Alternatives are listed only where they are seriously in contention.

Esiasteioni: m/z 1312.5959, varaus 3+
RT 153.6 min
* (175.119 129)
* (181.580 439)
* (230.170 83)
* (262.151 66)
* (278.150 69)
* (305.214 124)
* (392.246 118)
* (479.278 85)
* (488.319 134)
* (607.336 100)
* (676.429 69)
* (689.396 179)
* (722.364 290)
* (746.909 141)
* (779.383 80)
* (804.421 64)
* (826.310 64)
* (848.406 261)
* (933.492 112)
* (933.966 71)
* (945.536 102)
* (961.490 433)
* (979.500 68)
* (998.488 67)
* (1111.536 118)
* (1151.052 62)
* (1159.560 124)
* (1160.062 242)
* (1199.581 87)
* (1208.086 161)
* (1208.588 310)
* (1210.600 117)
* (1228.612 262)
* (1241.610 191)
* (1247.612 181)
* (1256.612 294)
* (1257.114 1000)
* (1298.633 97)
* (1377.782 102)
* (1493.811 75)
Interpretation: (tmtpro)-SSGADGSLPS(ph)T(ph)PPPPEEEEDDLYRQSLEIISR 80%; alternatively (tmtpro)-SSGADGS(ph)LPST(ph)PPPPEEEEDDLYRQSLEIISR 15%
Source protein: Induced myeloid leukemia cell differentiation protein Mcl-1 homolog (Mcl1, P97287)
Species: Mus musculus
Ion assignments (first sequence): 175.12 [y1], 262.15 [y2], 488.32 [y4], 945.54 [y8], 1377.78 [y11], 689.40 [y11²⁺], 746.91 [y12²⁺], 804.42 [y13²⁺], 1159.56 [y19²⁺], 1208.09 [y20²⁺], 1256.61 [y21²⁺], 392.25 [b1], 479.28 [b2], 607.34 [b4], 722.36 [b5], 779.38 [b6], 979.50 [b8], 1151.05 [y19-NH3²⁺], 1199.58 [y20-NH3²⁺], 1247.61 [y21-H2O²⁺], 848.41 [b7-H2O], 961.49 [b8-H2O], 305.21 [cleaved tag], 1160.06 [y19²⁺ 13C], 1208.59 [y20²⁺ 13C]

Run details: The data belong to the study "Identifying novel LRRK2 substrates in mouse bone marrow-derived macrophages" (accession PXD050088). The sample analysed here came from Mus musculus. Sample details: material: bone marrow-derived macrophages. Protease for the digest: trypsin. Setup: Orbitrap Eclipse, HCD.